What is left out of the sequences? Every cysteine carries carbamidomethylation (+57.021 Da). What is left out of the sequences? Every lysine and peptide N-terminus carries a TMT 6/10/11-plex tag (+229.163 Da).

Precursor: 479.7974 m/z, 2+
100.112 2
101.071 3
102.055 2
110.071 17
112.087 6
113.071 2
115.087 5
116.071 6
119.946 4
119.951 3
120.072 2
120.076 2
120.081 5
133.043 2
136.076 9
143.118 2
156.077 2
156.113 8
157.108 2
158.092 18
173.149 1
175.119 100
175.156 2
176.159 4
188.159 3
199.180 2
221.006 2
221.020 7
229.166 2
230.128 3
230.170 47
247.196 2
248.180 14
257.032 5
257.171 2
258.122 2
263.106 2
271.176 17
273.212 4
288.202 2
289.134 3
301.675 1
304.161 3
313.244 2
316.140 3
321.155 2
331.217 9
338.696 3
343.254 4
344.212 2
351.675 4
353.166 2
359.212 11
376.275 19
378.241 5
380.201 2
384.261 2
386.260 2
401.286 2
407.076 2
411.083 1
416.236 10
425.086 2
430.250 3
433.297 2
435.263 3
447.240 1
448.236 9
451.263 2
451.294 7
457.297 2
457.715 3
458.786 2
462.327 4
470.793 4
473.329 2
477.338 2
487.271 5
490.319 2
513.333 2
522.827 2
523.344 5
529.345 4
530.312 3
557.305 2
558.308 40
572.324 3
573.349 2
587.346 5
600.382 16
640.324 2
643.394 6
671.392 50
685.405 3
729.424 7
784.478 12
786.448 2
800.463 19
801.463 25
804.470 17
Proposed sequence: EAGALIR, probability 70%; alternatively EAGAIIR, probability 25%
The sequence fits with Ile and with Leu.
Neutral mass: 957.580 Da
Marked peaks, assuming the first: 175.119 -> y1+, 671.392 -> b5+, 230.170 -> whole tag, 558.308 -> b4+, 158.092 -> y1-NH3+, 271.176 -> y2-NH3+, 600.382 -> y6+, 784.478 -> b6+, 359.212 -> b1+, 331.217 -> a1+, 112.087 -> imm. R-NH3, 643.394 -> a5+, 487.271 -> b3+, 529.345 -> y5+, 470.793 -> p-H2O++, 430.250 -> b2+, 530.312 -> a4+, 157.108 -> y1-H2O+, 102.055 -> imm. E, 384.261 -> y3-NH3+, 288.202 -> y2+, 401.286 -> y3+

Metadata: Origin (species): Oceanidesulfovibrio marinus. Conditions of this sample: run type: fraction series; strain: CS1; material: cells. Digestion was done with trypsin. Fragmentation was carried out by HCD, with Q Exactive Plus as the instrument.